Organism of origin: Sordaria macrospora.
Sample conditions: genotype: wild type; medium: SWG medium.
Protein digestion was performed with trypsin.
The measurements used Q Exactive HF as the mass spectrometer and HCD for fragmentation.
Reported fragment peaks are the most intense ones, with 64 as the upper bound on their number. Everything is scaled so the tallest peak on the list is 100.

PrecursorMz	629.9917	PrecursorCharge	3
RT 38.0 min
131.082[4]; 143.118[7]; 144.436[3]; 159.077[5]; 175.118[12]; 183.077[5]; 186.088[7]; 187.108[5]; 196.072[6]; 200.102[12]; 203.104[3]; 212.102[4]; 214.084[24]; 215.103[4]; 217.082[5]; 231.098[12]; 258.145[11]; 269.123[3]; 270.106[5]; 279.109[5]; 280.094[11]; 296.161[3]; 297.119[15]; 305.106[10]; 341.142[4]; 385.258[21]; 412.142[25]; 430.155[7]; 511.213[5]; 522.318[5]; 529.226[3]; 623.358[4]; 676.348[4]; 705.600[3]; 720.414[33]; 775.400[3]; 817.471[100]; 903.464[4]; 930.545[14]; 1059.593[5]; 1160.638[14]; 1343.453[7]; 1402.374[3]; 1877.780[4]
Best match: [+27.9949]-NATDVAQTELPPTHPIR (fair, 80%)
Peaks accounted for: {"175.118": "y(1)", "385.258": "y(3)", "522.318": "y(4)", "623.358": "y(5)", "720.414": "y(6)", "817.471": "y(7)", "930.545": "y(8)", "1059.593": "y(9)", "1160.638": "y(10)", "214.084": "b(2)", "430.155": "b(4)", "529.226": "b(5)", "196.072": "b(2)-H2O", "297.119": "b(3)-H2O", "412.142": "b(4)-H2O", "511.213": "b(5)-H2O", "186.088": "a(2)", "187.108": "int DV-CO", "200.102": "int AQ", "203.104": "int TE-CO", "215.103": "int DV", "217.082": "int TD", "231.098": "int TE", "296.161": "int PPT"}